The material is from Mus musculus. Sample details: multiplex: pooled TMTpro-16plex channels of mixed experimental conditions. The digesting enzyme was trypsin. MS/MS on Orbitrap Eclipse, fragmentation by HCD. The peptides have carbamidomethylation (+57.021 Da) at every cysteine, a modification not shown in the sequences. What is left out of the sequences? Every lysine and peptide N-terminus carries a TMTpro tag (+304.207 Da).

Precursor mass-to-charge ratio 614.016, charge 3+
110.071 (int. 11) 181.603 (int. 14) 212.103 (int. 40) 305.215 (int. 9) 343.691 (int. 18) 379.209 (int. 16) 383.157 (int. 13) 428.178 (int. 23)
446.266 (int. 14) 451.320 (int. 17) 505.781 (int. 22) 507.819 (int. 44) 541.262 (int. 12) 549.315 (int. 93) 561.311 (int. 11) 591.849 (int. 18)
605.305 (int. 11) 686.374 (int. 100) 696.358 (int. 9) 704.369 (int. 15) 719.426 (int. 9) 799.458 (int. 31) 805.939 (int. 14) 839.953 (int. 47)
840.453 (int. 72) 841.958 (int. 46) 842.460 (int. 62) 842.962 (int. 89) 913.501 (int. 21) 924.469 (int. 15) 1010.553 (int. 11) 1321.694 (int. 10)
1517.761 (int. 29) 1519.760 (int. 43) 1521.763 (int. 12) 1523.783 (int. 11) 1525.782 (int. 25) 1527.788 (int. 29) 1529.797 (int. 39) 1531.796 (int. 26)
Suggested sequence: none found
Measured neutral mass: 1839.026 Da